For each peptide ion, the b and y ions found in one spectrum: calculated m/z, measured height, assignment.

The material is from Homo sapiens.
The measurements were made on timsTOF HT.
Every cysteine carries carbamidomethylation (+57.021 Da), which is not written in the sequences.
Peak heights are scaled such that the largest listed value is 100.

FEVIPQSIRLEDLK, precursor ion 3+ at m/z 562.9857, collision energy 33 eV
- 599.843 : 100 [y10++]
- 656.385 : 58 [y11++]
- 714.380 : 28 [b6+]
- 770.441 : 65 [y13++]
- 770.922 : 37 [b13++]
- 1101.626 : 36 [y9+]
- 1198.679 : 48 [y10+]

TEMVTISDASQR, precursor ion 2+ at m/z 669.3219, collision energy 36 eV
- 231.098 : 45 [b2+]
- 362.138 : 22 [b3+]
- 461.206 : 31 [b4+]
- 461.247 : 39 [y4+]
- 562.254 : 46 [b5+]
- 576.274 : 68 [y5+]
- 663.306 : 100 [y6+]
- 675.338 : 22 [b6+]
- 776.390 : 35 [y7+]
- 877.397 : 52 [b8+]
- 877.437 : 53 [y8+]
- 976.506 : 20 [y9+]
- 1107.546 : 27 [y10+]

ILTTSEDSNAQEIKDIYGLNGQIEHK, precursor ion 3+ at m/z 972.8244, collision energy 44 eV
- 284.172 : 31 [y2+]
- 413.214 : 58 [y3+]
- 429.271 : 45 [b4+]
- 516.303 : 23 [b5+]
- 526.298 : 53 [y4+]
- 654.357 : 17 [y5+]
- 760.372 : 100 [b7+]
- 878.965 : 61 [y15++]
- 961.473 : 52 [b17++]
- 995.527 : 40 [y9+]
- 1035.534 : 23 [y18++]
- 1158.590 : 20 [y10+]
- 1244.601 : 22 [y22++]
- 1295.125 : 23 [y23++]
- 1345.649 : 35 [y24++]

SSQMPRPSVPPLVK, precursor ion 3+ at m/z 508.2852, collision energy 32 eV
- 246.181 : 89 [y2+]
- 370.239 : 21 [y7++]
- 456.318 : 34 [y4+]
- 545.343 : 78 [y10++]
- 553.371 : 67 [y5+]
- 610.863 : 83 [y11++]
- 674.892 : 63 [y12++]
- 687.324 : 45 [b6+]
- 718.408 : 42 [y13++]
- 739.471 : 30 [y7+]
- 836.524 : 100 [y8+]

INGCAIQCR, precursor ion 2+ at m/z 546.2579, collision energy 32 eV
- 228.134 : 38 [b2+]
- 285.156 : 77 [b3+]
- 335.150 : 23 [y2+]
- 445.186 : 16 [b4+]
- 463.208 : 18 [y3+]
- 516.224 : 40 [b5+]
- 576.292 : 45 [y4+]
- 629.308 : 9 [b6+]
- 647.329 : 100 [y5+]
- 807.360 : 35 [y6+]
- 864.381 : 94 [y7+]
- 917.397 : 12 [b8+]
- 978.424 : 82 [y8+]

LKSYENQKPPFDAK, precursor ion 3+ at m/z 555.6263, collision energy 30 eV
- 218.150 : 89 [y2+]
- 242.186 : 63 [b2+]
- 329.218 : 62 [b3+]
- 337.679 : 66 [y6++]
- 480.245 : 38 [y4+]
- 522.777 : 69 [y9++]
- 577.298 : 45 [y5+]
- 587.299 : 100 [y10++]
- 621.324 : 24 [b5+]
- 674.351 : 47 [y6+]
- 712.346 : 81 [y12++]
- 724.364 : 46 [b12++]
- 776.394 : 39 [y13++]
- 802.446 : 54 [y7+]

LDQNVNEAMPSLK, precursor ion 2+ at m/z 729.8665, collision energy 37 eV
- 229.118 : 26 [b2+]
- 260.197 : 38 [y2+]
- 347.229 : 8 [y3+]
- 357.177 : 31 [b3+]
- 444.282 : 100 [y4+]
- 471.220 : 45 [b4+]
- 570.288 : 48 [b5+]
- 575.322 : 27 [y5+]
- 646.359 : 37 [y6+]
- 684.331 : 11 [b6+]
- 775.402 : 59 [y7+]
- 813.374 : 11 [b7+]
- 884.411 : 20 [b8+]
- 889.445 : 72 [y8+]
- 988.513 : 52 [y9+]
- 1015.451 : 9 [b9+]
- 1102.556 : 31 [y10+]
- 1112.504 : 27 [b10+]
- 1199.536 : 15 [b11+]
- 1230.615 : 13 [y11+]
- 1312.620 : 10 [b12+]
- 1345.642 : 7 [y12+]

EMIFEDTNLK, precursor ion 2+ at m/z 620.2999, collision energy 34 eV
- 475.287 : 50 [y4+]
- 590.314 : 100 [y5+]
- 719.357 : 89 [y6+]
- 866.425 : 52 [y7+]
- 979.509 : 53 [y8+]

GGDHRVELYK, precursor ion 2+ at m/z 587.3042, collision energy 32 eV
- 423.260 : 74 [y3+]
- 622.306 : 39 [b6+]
- 751.348 : 100 [b7+]
- 807.472 : 71 [y6+]
- 864.432 : 20 [b8+]
- 1027.496 : 61 [b9+]

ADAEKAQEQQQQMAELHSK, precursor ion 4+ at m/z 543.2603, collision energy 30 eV
- 234.145 : 60 [y2+]
- 371.204 : 36 [y3+]
- 408.208 : 48 [y7++]
- 484.288 : 48 [y4+]
- 486.225 : 55 [b9++]
- 550.254 : 18 [b10++]
- 586.283 : 32 [b6+]
- 613.330 : 47 [y5+]
- 614.284 : 100 [b11++]
- 678.313 : 70 [b12++]
- 684.367 : 28 [y6+]
- 714.342 : 23 [b7+]
- 815.408 : 30 [y7+]
- 843.384 : 48 [b8+]
- 900.415 : 19 [b16++]
- 943.467 : 46 [y8+]
- 971.443 : 30 [b9+]
- 1071.525 : 26 [y9+]
- 1099.501 : 19 [b10+]

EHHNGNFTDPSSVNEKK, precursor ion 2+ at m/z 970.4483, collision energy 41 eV
- 404.168 : 100 [b3+]
- 518.211 : 28 [b4+]
- 689.275 : 87 [b6+]
- 888.479 : 72 [y8+]
- 1052.418 : 42 [b9+]
- 1104.553 : 53 [y10+]

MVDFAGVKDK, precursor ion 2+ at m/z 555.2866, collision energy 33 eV
- 231.116 : 40 [b2+]
- 262.140 : 37 [y2+]
- 346.143 : 66 [b3+]
- 390.235 : 47 [y3+]
- 489.303 : 59 [y4+]
- 493.212 : 33 [b4+]
- 546.325 : 20 [y5+]
- 564.249 : 16 [b5+]
- 617.362 : 87 [y6+]
- 764.430 : 30 [y7+]
- 848.433 : 13 [b8+]
- 879.457 : 100 [y8+]
- 963.460 : 35 [b9+]
- 978.525 : 27 [y9+]

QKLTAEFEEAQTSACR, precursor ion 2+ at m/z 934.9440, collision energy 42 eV
- 542.330 : 87 [b5+]
- 594.266 : 94 [y5+]
- 818.441 : 58 [b7+]
- 947.483 : 46 [b8+]
- 1076.526 : 63 [b9+]
- 1275.622 : 41 [b11+]
- 1327.558 : 100 [y11+]